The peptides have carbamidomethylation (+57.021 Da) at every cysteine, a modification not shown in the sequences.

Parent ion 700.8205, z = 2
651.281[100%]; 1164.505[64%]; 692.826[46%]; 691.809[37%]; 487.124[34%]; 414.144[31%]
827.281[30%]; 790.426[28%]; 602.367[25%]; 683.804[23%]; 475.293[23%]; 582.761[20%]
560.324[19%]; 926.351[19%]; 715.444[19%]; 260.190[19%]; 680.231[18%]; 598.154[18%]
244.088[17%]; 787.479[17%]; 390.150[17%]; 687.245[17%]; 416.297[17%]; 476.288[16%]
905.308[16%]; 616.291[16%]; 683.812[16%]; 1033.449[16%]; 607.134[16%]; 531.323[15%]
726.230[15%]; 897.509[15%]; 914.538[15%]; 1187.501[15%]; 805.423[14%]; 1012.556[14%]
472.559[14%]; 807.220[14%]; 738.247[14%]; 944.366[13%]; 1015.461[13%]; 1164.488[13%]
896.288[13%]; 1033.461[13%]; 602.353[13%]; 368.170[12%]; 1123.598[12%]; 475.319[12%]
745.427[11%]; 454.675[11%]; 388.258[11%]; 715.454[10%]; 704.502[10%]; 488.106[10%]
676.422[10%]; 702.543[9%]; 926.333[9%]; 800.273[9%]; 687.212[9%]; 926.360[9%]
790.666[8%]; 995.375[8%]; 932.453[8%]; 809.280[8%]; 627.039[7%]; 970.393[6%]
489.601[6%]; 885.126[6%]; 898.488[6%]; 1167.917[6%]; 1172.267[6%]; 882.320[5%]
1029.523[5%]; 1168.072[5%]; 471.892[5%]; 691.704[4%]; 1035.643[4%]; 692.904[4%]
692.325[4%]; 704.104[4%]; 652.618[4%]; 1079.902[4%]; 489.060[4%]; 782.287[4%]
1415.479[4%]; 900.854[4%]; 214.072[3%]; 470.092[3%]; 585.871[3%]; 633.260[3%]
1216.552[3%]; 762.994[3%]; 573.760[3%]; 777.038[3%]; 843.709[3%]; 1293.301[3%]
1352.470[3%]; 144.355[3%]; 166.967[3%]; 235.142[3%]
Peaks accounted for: 368.170 -> b3, 388.258 -> y3, 414.144 -> b6++, 454.675 -> b7-H2O++, 475.293 -> y4, 582.761 -> y9++, 651.281 -> y10++, 691.809 -> precursor-H2O++, 726.230 -> b5, 790.426 -> y7, 809.280 -> b6-H2O, 827.281 -> b6, 926.351 -> b7, 995.375 -> b8-H2O, 1015.461 -> y8-H2O, 1033.461 -> y8, 1164.505 -> y9
Match: VHMY[Phospho]DTVSQIK (confidence 99%)
Modifications: phosphorylation on Y4 | Molecular formula: C58H94N15O21PS | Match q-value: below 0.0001 | Residues the ladder does not order: Q9-K11

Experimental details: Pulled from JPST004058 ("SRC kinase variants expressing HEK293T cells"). The sample under study is from Homo sapiens. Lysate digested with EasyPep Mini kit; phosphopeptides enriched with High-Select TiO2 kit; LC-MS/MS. Recorded for this sample: strain: HEK293T; material: cell lysate; extract: TiO2 phosphopeptide enrichment. The enzyme used for digestion was trypsin.